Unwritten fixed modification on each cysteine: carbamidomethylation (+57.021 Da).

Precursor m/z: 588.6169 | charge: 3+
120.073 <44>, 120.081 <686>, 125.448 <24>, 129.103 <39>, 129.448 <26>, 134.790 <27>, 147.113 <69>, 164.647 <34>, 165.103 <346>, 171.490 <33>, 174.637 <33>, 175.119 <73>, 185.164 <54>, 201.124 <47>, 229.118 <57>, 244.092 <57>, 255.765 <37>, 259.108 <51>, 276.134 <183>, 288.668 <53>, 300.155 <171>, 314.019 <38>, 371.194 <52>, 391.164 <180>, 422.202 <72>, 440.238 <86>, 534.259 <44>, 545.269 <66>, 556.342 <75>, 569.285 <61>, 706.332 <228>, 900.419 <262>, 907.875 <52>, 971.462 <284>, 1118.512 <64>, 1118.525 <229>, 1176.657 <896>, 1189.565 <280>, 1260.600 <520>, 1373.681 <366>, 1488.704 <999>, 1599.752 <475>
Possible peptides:
1. FQDLAAFAGHHEHQR (confident)
Calculated mass: 1762.8288 Da
Precursor error: +0.0 ppm
Share of listed intensity explained: 73%
Bond coverage: 12 of 14
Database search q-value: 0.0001
Order taken from the database: F1-Q2, H13-Q14
Annotation: y13 (1488.704), immonium F (120.081), y11 (1260.600), y14-NH3 (1599.752), y12 (1373.681), y8 (971.462), y10 (1189.565), y7 (900.419), y9 (1118.525), y5 (706.332), b2 (276.134), b3 (391.164), int. DLA (300.155), y3 (440.238), y1 (175.119), y6++ (422.202), y4 (569.285), int. DL (229.118), int. QD (244.092), int. DLAA (371.194), b2-NH3 (259.108), int. DL-CO (201.124)

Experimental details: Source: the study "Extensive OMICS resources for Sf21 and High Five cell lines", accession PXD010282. Organisms in this study: Spodoptera frugiperda and Trichoplusia ni. Recorded for this sample: strain: High Five; material: cells; extract: tryptic peptides, high pH reversed-phase prefractionated; method: MaxQuant Andromeda peak list, HCD FTMS. The proteins had been digested by trypsin. Where isotope peaks gave a fragment's charge, it was converted to its singly charged m/z.